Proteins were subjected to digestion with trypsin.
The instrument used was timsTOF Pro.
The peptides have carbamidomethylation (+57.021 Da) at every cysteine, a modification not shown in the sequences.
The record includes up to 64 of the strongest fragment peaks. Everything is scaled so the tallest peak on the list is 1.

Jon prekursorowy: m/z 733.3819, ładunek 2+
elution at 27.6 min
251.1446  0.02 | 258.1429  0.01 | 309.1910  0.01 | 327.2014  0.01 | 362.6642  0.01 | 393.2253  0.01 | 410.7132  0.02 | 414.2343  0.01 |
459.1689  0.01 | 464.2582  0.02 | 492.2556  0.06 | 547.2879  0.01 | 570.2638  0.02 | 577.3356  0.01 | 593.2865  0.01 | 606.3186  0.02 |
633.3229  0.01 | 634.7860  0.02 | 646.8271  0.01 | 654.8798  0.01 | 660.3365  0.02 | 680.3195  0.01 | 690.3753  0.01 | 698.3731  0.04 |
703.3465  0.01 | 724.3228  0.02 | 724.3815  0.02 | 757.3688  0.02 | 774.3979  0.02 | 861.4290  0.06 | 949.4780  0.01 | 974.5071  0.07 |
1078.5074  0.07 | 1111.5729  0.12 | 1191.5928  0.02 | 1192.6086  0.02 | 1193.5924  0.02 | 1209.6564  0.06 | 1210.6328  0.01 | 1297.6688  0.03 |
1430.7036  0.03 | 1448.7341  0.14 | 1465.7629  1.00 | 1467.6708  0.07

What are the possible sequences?
APSVHLSQEEIQK, very strong

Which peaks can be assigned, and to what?
mz,ion
774.40,y6+
861.43,y7+ +S
974.51,y8+ +L
1111.57,y9+ +H
1210.63,y10+ +V
1297.67,y11+ +S
492.26,b5+
410.71,b8++ +LSQ
949.48,b9+ +E
1078.51,b10+ +E
1191.59,b11+ +I
660.34,b12++ +Q
258.14,y2-NH3+
757.37,y6-NH3+
547.29,y9-H2O++
1192.61,y10-H2O+
1193.59,y10-NH3+
464.26,a5+
724.38,precursor-H2O++
1465.76,precursor+